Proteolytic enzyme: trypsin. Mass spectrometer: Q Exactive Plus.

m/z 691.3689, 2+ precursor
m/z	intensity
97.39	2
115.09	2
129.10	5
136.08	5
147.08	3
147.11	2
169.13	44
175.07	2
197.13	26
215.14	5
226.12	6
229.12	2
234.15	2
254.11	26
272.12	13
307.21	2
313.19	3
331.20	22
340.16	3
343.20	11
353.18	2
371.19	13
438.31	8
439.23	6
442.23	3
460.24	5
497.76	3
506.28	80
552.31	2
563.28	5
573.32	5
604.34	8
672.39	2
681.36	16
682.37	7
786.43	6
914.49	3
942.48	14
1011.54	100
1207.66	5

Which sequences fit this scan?
- SSPVPQNVLEPSK	99%

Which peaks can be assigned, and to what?
129.10 y1-H2O
147.08 a2
147.11 y1
169.13 internal PV-CO
175.07 b2
197.13 internal PV
226.12 internal PQ
234.15 y2
254.11 b3-H2O
272.12 b3
313.19 y3-H2O
331.20 y3
340.16 internal PQN
343.20 a4
353.18 b4-H2O
371.19 b4
439.23 internal VPQN
442.23 y4-H2O
460.24 y4
497.76 y9-NH3++
506.28 y9++
552.31 internal PQNVL
573.32 y5
604.34 y11++
672.39 y6
681.36 internal PQNVLE
682.37 precursor-H2O++
786.43 y7
914.49 y8
1011.54 y9
1207.66 y11

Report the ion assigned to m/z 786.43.
m/z 786.43 represents y7, namely the last 7 residues (NVLEPSK), charge 1+.

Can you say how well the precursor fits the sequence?
That is an error of -1.2 ppm, since the calculated m/z is 691.3697.

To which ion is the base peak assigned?
m/z: 1011.54 | Ion: y9 | Description: the last 9 residues (PQNVLEPSK), charge 1+

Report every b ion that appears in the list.
b2, b3 and b4.